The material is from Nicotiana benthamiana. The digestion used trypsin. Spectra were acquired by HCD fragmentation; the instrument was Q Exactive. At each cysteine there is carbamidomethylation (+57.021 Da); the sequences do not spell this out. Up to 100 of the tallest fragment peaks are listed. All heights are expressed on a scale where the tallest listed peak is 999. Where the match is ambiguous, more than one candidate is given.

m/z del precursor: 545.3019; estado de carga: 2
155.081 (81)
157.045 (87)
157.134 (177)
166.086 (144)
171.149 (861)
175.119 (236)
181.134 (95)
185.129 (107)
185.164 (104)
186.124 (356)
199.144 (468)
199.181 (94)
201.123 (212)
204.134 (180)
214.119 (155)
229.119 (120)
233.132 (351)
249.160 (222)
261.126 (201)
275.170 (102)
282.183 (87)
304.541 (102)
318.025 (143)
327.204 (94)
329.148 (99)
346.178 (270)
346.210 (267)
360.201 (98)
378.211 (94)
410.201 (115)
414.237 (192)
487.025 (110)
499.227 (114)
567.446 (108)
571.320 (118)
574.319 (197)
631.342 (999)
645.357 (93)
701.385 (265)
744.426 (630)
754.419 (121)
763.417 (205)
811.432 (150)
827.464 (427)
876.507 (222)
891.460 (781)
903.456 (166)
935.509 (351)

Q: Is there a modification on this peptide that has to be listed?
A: Reportable modification: yes; oxidation on M3.

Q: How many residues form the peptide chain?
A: Residue count: 11.

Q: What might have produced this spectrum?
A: {"VVM[Oxidation]LGLDAAGK": "99%"}

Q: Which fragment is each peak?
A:
m/z 204.134: y2 +GK
m/z 275.170: y3 +A
m/z 346.210: y4 +A
m/z 574.319: y6 +LD
m/z 631.342: y7 +G
m/z 744.426: y8 +L
m/z 891.460: y9 +M[Oxidation]
m/z 199.144: b2 +VV
m/z 346.178: b3 +M[Oxidation]
m/z 186.124: y2-H2O
m/z 827.464: y9-CH4SO
m/z 181.134: b2-H2O
m/z 282.183: b3-CH4SO
m/z 171.149: a2
m/z 201.123: LD-CO internal
m/z 229.119: LD internal
m/z 233.132: M[Oxidation]L-CO internal
m/z 261.126: M[Oxidation]L internal

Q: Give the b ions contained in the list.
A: b2 and b3.